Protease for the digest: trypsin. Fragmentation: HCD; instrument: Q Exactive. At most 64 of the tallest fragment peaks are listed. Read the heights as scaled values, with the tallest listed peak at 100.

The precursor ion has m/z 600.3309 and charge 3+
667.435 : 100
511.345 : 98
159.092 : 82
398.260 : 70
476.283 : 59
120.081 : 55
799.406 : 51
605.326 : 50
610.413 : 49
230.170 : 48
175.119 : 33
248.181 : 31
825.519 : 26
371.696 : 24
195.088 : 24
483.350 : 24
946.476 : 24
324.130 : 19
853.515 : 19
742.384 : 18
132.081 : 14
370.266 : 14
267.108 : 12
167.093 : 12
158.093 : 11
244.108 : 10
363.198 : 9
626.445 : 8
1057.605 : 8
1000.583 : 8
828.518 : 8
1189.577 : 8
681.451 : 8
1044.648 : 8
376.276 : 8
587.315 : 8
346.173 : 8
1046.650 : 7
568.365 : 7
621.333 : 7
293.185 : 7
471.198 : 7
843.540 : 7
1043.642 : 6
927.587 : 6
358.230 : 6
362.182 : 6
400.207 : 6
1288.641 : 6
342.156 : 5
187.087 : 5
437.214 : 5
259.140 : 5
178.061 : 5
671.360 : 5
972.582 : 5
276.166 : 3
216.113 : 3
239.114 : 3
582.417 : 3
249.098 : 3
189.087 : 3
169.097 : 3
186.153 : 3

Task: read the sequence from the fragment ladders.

A precursor at m/z 600.3309 with charge 3+ means a neutral mass of 1797.971 Da.

The y series is read from the C-terminus and starts from water plus a proton (19.018):
y1 175.119: +156.101 = R
y2 276.166: +101.047 = T
y3 363.198: +87.032 = S
y4 476.283: +113.085 = L/I
y5 605.326: +129.043 = E
y6 742.384: +137.058 = H
y7 799.406: +57.022 = G
y8 946.476: +147.070 = F
y10 1189.577: +243.101 = perhaps D + Q, or E + N, or G + W (order unknown)
y11 1288.641: +99.064 = V
From the last y ion up to MH+: 510.34 = a gap, left open

b series from the N-terminal end, starting value H+ (1.007):
b2 398.260: +397.253 = perhaps A + P, after taking off the terminal +229.16 (order unknown)
b3 511.345: +113.085 = L/I
b4 610.413: +99.068 = V
b5 667.435: +57.022 = G
b6 853.515: +186.080 = W
b7 1000.583: +147.068 = F
b8 1057.605: +57.022 = G

Combined: [gap 397.253]LVGWFGHELSTR. These steps give only the mass of each gap. L stands for leucine or isoleucine, which have the same mass.

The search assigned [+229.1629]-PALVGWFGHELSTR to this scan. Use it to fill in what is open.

[+229.1629]-PA weighs 397.253, for the gap of 397.253.
The whole peptide comes to 1797.973 Da, against 1797.971 measured.

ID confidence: 0.99
Labelled peaks: b5 667.435, b3 511.345, imm W 159.092, b2 398.260, y4 476.283, imm F 120.081, y7 799.406, y5 605.326, b4 610.413, whole tag 230.170, y1 175.119, a6 825.519, y6^2 371.696, int(GH) 195.088, a3 483.350, y8 946.476, int(GHE) 324.130, b6 853.515, y6 742.384, a2 370.266, int(HE) 267.108, int(GH-CO) 167.093, y1-NH3 158.093, int(GW) 244.108, y3 363.198, b8 1057.605, b7 1000.583, y10 1189.577, y5-H2O 587.315, y3-NH3 346.173, int(FGHE) 471.198, y7^2 400.207, y11 1288.641, int(FGH) 342.156, int(GHEL) 437.214, y2-NH3 259.140, a7 972.582, y2 276.166, int(GW-CO) 216.113, int(HE-CO) 239.114, a4 582.417, int(HE-H2O) 249.098, int(ST) 189.087